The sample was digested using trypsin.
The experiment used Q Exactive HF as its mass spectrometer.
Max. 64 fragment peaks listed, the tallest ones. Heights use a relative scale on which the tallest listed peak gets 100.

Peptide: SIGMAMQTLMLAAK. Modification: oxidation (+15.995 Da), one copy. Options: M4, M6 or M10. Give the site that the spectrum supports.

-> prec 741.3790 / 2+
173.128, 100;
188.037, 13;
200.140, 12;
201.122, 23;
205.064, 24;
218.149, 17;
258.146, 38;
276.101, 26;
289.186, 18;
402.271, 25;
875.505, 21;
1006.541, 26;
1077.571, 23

The modification lies on M4, hence SIGM[Oxidation]AMQTLMLAAK. Checked against y9 at 1006.541 and y10 at 1077.571: M4 fits, no fit for M6. When tested against y8 at 875.505, y9 at 1006.541 and y10 at 1077.571, the placement at M4 holds and the placement at M10 does not.

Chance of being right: 98%
Fragment assignments: 218.149 y2 | 289.186 y3 | 402.271 y4 | 875.505 y8 | 1006.541 y9 | 1077.571 y10 | 201.122 b2 | 258.146 b3 | 200.140 y2-H2O | 173.128 a2 | 205.064 internal-GM[Oxidation] | 276.101 internal-GM[Oxidation]A